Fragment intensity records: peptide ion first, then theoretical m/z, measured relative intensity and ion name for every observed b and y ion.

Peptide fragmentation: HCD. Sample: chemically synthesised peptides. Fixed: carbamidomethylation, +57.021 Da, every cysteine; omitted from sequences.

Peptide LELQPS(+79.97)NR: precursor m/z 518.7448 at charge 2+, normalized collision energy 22
<peaks>
175.119 : 3% (y1)
243.134 : 100% (b2)
289.162 : 4% (y2)
341.139 : 1% (y5(2+))
356.218 : 34% (b3)
397.681 : 27% (y6(2+))
456.160 : 4% (y3)
462.203 : 5% (y7(2+))
484.277 : 52% (b4)
553.213 : 89% (y4)
681.272 : 11% (y5)
794.356 : 58% (y6)
923.398 : 6% (y7)
</peaks>

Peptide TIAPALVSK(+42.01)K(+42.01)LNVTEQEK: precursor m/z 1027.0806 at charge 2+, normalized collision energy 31
<peaks>
147.113 : 8% (y1)
215.139 : 37% (b2)
286.176 : 11% (b3)
404.214 : 7% (y3)
533.257 : 11% (y4)
567.350 : 10% (b6)
634.304 : 44% (y5)
733.373 : 11% (y6)
847.416 : 46% (y7)
884.496 : 19% (y15(2+))
960.500 : 45% (y8)
1130.605 : 47% (y9)
1300.711 : 21% (y10)
1387.743 : 100% (y11)
1486.811 : 52% (y12)
1599.895 : 11% (y13)
</peaks>

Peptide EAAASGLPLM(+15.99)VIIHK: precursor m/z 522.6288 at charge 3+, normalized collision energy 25
<peaks>
147.113 : 4% (y1)
201.087 : 8% (b2)
272.124 : 4% (b3)
284.172 : 4% (y2)
397.256 : 4% (y3)
483.794 : 78% (y8(2+))
510.340 : 4% (y4)
540.336 : 7% (y9(2+))
568.847 : 45% (y10(2+))
600.299 : 1% (b7)
609.408 : 5% (y5)
612.363 : 100% (y11(2+))
647.881 : 35% (y12(2+))
683.400 : 23% (y13(2+))
718.918 : 3% (y14(2+))
756.444 : 5% (y6)
869.528 : 2% (y7)
966.581 : 23% (y8)
</peaks>

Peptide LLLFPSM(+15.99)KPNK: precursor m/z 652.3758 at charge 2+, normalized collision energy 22
<peaks>
147.113 : 2% (y1)
227.175 : 40% (b2)
261.156 : 4% (y2)
340.259 : 50% (b3)
358.208 : 6% (y3)
409.215 : 13% (y7(2+))
482.750 : 31% (y8(2+))
486.303 : 1% (y4)
487.328 : 20% (b4)
539.292 : 49% (y9(2+))
584.381 : 1% (b5)
595.834 : 11% (y10(2+))
633.339 : 1% (y5)
720.371 : 4% (y6)
817.424 : 100% (y7)
946.543 : 3% (b8)
964.492 : 28% (y8)
1077.576 : 15% (y9)
1157.639 : 1% (b10)
</peaks>

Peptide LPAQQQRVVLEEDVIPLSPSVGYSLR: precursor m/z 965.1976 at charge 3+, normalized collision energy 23
<peaks>
211.144 : 2% (b2)
510.801 : 1% (b9(2+))
567.343 : 2% (b10(2+))
588.325 : 20% (y11(2+))
595.320 : 1% (y5)
631.864 : 2% (b11(2+))
644.867 : 5% (y12(2+))
696.386 : 3% (b12(2+))
753.899 : 23% (b13(2+))
803.433 : 35% (b14(2+))
859.975 : 15% (b15(2+))
878.473 : 9% (y8)
908.502 : 2% (b16(2+))
965.505 : 100% (y9)
1020.595 : 2% (b9)
1078.589 : 2% (y10)
1133.679 : 2% (b10)
1175.642 : 47% (y11)
1288.726 : 5% (y12)
1605.859 : 2% (b14)
1718.944 : 7% (b15)
</peaks>

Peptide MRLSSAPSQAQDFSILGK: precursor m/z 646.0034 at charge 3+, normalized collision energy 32
<peaks>
147.113 : 7% (y1)
201.120 : 2% (b3(2+))
204.134 : 19% (y2)
288.149 : 2% (b2)
317.218 : 18% (y3)
323.671 : 2% (b6(2+))
372.197 : 3% (b7(2+))
415.713 : 3% (b8(2+))
430.302 : 5% (y4)
479.742 : 1% (b9(2+))
488.265 : 3% (b4)
515.261 : 5% (b10(2+))
517.334 : 6% (y5)
575.297 : 6% (b5)
645.838 : 12% (y12(2+))
646.334 : 100% (b6)
664.403 : 8% (y6)
779.430 : 17% (y7)
830.419 : 12% (b8)
907.488 : 15% (y8)
958.477 : 9% (b9)
978.525 : 18% (y9)
1029.515 : 6% (b10)
1106.584 : 2% (y10)
1193.616 : 3% (y11)
1272.600 : 2% (b12)
</peaks>